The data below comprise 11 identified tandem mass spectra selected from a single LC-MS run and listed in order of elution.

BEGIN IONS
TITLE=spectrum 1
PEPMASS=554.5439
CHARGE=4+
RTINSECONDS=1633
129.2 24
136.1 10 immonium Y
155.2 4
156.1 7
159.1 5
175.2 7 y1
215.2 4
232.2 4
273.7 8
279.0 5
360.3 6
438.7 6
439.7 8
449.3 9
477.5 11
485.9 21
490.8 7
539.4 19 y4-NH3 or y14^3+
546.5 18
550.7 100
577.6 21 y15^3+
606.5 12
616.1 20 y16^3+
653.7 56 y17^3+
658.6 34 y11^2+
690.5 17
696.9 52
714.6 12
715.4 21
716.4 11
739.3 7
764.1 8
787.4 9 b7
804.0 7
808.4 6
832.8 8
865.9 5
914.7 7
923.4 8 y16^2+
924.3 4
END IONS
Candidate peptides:
1. KEIDDSVLGQTGPYRRPQR (prob. 0.95)
Mass error: -1.8 ppm | Backbone bonds with an ion: 6 of 18 | Protein's organism: Homo sapiens

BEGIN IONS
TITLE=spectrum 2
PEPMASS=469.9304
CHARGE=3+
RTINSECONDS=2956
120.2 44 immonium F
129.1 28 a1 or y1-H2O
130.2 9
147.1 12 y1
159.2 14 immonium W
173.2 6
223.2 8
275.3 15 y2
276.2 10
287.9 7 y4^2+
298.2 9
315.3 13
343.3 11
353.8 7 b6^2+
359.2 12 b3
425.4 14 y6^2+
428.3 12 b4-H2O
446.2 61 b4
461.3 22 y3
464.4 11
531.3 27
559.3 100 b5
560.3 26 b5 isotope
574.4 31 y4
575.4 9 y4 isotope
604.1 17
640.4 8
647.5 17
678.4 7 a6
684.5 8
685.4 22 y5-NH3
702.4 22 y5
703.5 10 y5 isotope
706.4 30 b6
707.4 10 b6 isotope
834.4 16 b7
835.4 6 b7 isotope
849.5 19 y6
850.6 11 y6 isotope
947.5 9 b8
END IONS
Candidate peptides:
1. RSDSLFQLWKK (prob. 0.99)
Mass error: +1.7 ppm | Backbone bonds with an ion: 8 of 10 | Protein's organism: Homo sapiens

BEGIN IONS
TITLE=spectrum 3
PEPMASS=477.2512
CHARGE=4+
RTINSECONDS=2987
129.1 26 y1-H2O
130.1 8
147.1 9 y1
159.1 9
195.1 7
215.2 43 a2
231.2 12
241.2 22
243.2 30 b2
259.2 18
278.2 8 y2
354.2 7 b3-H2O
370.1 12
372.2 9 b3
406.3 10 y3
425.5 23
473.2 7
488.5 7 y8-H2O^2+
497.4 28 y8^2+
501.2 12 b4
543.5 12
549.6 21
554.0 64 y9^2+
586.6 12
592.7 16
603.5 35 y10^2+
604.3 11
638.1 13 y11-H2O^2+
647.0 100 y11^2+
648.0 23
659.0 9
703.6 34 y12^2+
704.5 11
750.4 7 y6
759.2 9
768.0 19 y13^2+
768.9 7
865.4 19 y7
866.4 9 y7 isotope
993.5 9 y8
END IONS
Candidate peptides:
1. LEEELSVLKDQTDKMK (prob. 0.99)
Mass error: -0.4 ppm | Backbone bonds with an ion: 12 of 15 | Protein's organism: Homo sapiens

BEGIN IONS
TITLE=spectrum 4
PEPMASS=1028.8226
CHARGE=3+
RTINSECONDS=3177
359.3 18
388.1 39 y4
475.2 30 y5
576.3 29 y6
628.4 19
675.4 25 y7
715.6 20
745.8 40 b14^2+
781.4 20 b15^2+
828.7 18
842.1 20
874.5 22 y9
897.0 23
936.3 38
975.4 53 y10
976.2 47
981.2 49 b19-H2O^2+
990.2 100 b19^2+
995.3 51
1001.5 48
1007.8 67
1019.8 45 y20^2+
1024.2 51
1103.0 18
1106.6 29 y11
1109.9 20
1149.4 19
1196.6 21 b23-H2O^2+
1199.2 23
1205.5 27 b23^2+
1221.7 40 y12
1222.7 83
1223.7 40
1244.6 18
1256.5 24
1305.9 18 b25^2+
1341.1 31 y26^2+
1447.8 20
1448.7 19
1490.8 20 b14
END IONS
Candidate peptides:
1. LGSFGSITRQQEGEASSQDMTAQVTSPSGK (prob. 0.90)
Mass error: -0.2 ppm | Backbone bonds with an ion: 12 of 29 | Protein's organism: Homo sapiens

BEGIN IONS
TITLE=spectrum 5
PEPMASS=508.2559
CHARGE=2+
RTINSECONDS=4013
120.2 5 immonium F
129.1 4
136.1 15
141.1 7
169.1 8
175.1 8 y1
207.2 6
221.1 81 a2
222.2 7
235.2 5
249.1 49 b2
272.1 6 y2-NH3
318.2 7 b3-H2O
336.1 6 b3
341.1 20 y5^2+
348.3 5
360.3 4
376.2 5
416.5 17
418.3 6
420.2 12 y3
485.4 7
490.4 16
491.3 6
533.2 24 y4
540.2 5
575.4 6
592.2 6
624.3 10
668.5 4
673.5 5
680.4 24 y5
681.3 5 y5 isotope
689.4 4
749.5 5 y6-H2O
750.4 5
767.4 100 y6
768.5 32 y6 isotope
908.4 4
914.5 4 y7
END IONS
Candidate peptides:
1. TFSFLMNR (prob. 0.99)
Mass error: +1.5 ppm | Backbone bonds with an ion: 6 of 7 | Protein's organism: Homo sapiens

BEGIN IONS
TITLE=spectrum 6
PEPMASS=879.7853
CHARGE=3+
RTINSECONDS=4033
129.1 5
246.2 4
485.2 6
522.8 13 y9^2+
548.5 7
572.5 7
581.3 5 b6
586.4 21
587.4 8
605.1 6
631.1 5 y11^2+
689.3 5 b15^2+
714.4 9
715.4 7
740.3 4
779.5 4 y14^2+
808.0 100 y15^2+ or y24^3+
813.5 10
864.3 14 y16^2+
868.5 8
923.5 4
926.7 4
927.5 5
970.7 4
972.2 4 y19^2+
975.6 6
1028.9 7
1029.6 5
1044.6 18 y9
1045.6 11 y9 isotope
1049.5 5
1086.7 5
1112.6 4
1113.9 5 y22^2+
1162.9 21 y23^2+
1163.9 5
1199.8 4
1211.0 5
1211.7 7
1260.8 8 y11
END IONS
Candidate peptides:
1. TDPPAVNGASLGPSISEPDLTSVKER (prob. 0.90)
Mass error: +1.8 ppm | Backbone bonds with an ion: 8 of 25 | Protein's organism: Homo sapiens

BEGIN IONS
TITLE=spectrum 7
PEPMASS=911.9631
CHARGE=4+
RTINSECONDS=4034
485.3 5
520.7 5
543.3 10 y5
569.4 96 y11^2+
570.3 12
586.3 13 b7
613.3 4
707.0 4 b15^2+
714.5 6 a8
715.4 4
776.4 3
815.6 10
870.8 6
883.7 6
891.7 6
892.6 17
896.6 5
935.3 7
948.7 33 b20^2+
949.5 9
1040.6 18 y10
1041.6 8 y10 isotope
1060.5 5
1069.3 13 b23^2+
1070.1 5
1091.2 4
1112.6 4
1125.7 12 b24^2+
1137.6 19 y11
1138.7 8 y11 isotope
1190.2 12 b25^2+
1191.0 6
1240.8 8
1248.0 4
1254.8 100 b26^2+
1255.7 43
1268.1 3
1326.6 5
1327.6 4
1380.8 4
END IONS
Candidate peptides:
1. LTVGTGGREAGARGEPSGIEPSGLEEPPGPFVPEAAR (prob. 0.90)
Mass error: +0.1 ppm | Backbone bonds with an ion: 9 of 36 | Protein's organism: Homo sapiens

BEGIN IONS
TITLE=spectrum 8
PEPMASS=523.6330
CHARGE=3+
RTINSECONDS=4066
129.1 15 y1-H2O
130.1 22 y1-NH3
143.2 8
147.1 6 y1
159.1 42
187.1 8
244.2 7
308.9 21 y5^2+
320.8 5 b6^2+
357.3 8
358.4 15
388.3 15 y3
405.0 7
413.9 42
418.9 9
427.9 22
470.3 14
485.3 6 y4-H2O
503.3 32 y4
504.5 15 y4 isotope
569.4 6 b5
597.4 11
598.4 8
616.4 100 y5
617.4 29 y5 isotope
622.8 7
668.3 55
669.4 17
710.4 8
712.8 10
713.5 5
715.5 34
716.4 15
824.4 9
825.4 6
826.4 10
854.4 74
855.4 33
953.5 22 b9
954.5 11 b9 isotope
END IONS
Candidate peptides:
1. EIQPTAILSLDQIK (prob. 0.90)
Mass error: -3.2 ppm | Backbone bonds with an ion: 6 of 13 | Protein's organism: Homo sapiens

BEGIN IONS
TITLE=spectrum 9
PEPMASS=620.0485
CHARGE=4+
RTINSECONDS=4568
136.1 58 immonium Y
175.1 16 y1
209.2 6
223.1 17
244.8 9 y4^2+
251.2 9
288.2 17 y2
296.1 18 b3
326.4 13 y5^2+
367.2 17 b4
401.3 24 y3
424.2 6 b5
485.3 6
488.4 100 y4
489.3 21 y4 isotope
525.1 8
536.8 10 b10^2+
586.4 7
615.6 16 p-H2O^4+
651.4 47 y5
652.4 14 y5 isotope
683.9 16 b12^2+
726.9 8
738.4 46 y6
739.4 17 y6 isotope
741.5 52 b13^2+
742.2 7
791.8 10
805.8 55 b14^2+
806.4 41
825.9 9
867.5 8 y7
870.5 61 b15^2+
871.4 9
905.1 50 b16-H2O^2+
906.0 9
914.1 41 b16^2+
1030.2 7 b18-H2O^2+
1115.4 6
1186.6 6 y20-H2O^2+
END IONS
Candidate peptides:
1. SAHAGTYEVRFFDEESYSLLR (prob. 0.99)
Mass error: -0.4 ppm | Backbone bonds with an ion: 13 of 20 | Protein's organism: Homo sapiens

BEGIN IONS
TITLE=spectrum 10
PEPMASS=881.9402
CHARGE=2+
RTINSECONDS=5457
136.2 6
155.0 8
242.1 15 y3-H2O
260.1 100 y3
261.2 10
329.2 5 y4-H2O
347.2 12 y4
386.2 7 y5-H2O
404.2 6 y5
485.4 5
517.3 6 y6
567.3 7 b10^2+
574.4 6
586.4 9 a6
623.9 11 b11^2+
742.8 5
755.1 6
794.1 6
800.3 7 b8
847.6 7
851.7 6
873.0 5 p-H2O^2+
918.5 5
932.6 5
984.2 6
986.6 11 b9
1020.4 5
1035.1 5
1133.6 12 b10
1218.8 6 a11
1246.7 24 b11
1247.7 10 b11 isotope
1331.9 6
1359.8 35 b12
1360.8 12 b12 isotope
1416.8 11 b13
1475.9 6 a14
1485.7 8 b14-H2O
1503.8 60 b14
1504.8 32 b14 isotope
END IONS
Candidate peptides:
1. EAVSARGEWFLLGSPGS (prob. 0.90)
Mass error: -1.6 ppm | Backbone bonds with an ion: 7 of 16 | Protein's organism: Homo sapiens

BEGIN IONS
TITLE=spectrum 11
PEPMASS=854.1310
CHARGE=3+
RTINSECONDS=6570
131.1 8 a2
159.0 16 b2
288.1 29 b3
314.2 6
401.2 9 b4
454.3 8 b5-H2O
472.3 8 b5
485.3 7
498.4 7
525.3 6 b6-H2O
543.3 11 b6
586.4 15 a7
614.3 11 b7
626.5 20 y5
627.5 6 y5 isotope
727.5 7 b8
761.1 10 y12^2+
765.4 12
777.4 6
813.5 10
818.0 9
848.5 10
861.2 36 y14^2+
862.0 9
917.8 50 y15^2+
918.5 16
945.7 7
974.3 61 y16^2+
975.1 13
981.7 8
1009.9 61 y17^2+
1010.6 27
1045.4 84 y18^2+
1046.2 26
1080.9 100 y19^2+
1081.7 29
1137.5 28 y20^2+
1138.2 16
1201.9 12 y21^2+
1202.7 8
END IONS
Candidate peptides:
1. SAELAAALLSIYMERAEDLPLRK (prob. 0.90)
Mass error: -0.7 ppm | Backbone bonds with an ion: 10 of 22 | Protein's organism: Homo sapiens

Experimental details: The biological material was derived from Homo sapiens. Experimental condition: strain: MDA-MB-231; material: cell lysate; treatment: plated on fibrillar type I collagen; time: 90 min on collagen; extract: anti-GFP immunoprecipitation (GFP-Trap), on-bead digest. Digestion enzyme: trypsin. Spectra were acquired by HCD fragmentation; the instrument was Orbitrap Fusion. Expect fragment mass errors of up to 0.5 m/z.